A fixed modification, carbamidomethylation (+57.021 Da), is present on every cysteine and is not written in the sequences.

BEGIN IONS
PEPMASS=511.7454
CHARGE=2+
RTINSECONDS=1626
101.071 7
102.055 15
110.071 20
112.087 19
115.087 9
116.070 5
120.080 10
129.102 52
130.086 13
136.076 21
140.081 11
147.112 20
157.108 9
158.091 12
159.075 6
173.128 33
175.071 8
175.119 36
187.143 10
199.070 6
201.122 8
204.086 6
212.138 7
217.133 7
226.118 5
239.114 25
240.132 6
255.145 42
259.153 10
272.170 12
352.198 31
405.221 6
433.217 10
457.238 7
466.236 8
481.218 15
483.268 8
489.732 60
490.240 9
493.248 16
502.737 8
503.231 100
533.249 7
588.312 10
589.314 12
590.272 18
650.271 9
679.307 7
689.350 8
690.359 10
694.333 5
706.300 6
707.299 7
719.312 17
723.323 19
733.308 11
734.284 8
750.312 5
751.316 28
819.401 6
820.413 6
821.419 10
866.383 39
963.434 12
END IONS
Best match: RFEGCTPR - confident, 99%
Calculated mass: 1021.4763 Da; Precursor mass error: -0.1 ppm; Share of listed intensity explained: 45%; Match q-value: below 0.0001; Protein: 2-oxoglutarate and iron-dependent oxygenase domain-containing protein 3 (Ogfod3, Q9D136); Protein positions: 95-102; Species: Mus musculus; Order taken from the database: none
Peak labels: 175.119 is y(1) +R | 272.170 is y(2) +P | 533.249 is y(4) +CT | 590.272 is y(5) +G | 719.312 is y(6) +E | 866.383 is y(7) +F | 433.217 is b(3) +RFE | 490.240 is b(4) +G | 650.271 is b(5) +C | 751.316 is b(6) +T | 157.108 is y(1)-H2O | 158.091 is y(1)-NH3 | 255.145 is y(2)-NH3 | 733.308 is b(6)-H2O | 734.284 is b(6)-NH3 | 405.221 is a(3) | 723.323 is a(6) | 502.737 is parent-H2O^2 | 503.231 is parent-NH3^2 | 102.055 is immonium E | 112.087 is immonium R-NH3 | 120.080 is immonium F

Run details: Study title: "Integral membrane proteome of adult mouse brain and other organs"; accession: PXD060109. This one is from Mus musculus. The sample: genotype: wild type; material: kidney; extract: integral membrane fraction (carbonate-extracted); time: adult. The peptides come from proteins digested with trypsin.